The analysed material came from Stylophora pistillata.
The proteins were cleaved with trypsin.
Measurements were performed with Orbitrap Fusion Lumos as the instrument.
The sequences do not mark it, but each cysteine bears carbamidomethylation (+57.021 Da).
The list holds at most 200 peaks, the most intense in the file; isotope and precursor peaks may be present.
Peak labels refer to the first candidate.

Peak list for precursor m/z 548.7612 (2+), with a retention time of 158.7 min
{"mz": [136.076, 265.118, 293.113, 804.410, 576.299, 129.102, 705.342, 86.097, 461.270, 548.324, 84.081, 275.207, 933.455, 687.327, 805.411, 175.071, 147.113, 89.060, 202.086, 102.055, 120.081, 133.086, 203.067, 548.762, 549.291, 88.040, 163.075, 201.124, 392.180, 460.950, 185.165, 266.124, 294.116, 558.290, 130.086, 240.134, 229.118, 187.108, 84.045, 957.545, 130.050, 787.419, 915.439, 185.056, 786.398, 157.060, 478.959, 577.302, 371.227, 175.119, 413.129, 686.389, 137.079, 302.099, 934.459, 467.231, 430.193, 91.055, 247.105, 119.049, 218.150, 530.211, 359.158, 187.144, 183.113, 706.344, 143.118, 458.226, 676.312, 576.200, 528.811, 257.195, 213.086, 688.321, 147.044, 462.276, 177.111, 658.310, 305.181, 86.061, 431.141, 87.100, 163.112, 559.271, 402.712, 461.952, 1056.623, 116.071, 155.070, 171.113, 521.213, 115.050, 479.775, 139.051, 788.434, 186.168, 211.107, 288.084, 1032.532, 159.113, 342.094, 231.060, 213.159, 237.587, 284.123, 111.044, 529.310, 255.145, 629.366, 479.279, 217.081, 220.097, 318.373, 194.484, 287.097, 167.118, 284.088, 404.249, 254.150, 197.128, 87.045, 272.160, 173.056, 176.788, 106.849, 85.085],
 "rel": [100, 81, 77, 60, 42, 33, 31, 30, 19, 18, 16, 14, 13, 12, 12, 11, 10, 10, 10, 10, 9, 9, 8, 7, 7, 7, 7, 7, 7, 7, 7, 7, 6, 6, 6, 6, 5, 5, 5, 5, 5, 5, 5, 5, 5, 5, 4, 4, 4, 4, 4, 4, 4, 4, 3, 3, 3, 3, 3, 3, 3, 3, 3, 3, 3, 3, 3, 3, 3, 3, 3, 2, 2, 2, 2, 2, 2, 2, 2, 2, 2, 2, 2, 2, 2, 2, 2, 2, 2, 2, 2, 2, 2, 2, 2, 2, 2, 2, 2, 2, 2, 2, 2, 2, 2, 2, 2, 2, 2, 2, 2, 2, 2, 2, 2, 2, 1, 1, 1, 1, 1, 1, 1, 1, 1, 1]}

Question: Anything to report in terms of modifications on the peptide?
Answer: None to report.

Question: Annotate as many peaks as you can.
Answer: 84.045 immonium E-18, 84.081 immonium K-17, 85.085 immonium K-17 isotope, 88.040 immonium D, 102.055 immonium E, 129.102 y1-18, 130.086 y1-17, 136.076 immonium Y, 137.079 immonium Y isotope, 147.113 y1, 173.056 int DG, 201.124 int EV-28, 211.107 int EV-18, 229.118 int EV, 257.195 y2-18, 265.118 a2, 266.124 a2 isotope, 275.207 y2, 284.088 int EDG-18, 293.113 b2, 294.116 b2 isotope, 302.099 int EDG, 392.180 b3, 402.712 y7(2+), 404.249 y3, 430.193 int DGEK, 431.141 int EDGE, 458.226 y8-18(2+), 461.270 y4, 462.276 y4 isotope, 467.231 y8(2+), 548.762 p(2+), 558.290 y5-18, 559.271 y5-17, 576.299 y5, 577.302 y5 isotope, 687.327 y6-18, 688.321 y6-17, 705.342 y6, 706.344 y6 isotope, 786.398 y7-18, 804.410 y7, 805.411 y7 isotope, 915.439 y8-18, 933.455 y8, 934.459 y8 isotope

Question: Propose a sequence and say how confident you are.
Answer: YEVEDGEKK, probability 99%

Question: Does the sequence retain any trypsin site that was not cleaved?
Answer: 1, located after K8.

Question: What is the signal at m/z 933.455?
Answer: m/z 933.455 = y8; the last 8 residues (EVEDGEKK), charge 1+.